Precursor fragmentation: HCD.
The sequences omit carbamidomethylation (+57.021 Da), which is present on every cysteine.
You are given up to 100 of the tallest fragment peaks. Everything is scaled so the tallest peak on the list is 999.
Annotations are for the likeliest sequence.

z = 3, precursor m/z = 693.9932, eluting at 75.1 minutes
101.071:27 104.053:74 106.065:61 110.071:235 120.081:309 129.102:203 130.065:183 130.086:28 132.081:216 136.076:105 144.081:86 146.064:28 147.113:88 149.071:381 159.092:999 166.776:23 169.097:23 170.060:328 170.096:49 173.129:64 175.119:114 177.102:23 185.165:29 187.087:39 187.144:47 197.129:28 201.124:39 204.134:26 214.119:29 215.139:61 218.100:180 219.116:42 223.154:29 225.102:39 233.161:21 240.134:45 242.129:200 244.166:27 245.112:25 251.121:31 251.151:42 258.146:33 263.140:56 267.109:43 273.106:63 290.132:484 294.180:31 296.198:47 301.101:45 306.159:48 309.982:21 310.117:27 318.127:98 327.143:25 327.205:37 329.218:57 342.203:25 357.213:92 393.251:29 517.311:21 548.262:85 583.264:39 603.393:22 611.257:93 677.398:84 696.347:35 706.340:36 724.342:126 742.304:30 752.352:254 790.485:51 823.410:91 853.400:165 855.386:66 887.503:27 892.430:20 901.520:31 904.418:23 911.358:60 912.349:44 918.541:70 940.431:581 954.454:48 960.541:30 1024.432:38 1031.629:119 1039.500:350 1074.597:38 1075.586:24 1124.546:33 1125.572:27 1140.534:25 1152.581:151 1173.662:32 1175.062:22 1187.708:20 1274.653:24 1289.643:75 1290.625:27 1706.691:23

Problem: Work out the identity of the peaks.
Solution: 175.119 is y1+ +R, 306.159 is y2+ +M, 548.262 is y4+ +NQ, 752.352 is y6+ +GF, 853.400 is y7+ +T, 940.431 is y8+ +S, 1039.500 is y9+ +V, 1152.581 is y10+ +L, 1289.643 is y11+ +H, 318.127 is b2+ +WM, 1140.534 is b9+, 290.132 is a2+, 223.154 is HL-CO internal, 251.151 is HL internal, 267.109 is EH internal, 101.071 is immonium Q, 104.053 is immonium M, 110.071 is immonium H, 120.081 is immonium F, 159.092 is immonium W

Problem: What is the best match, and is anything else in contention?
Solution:
- WMGTWEHLVSTGFNQMR (firm)

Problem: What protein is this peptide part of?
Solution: Coronin-7 (CORO7, P57737), residues 220 to 236.

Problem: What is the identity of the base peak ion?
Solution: Assignment for m/z 159.092: immonium W, i.e. the immonium ion of tryptophan.

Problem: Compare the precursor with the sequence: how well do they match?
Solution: The calculated m/z is 693.9891, so the error is +5.9 ppm.

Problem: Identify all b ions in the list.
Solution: b2 and b9.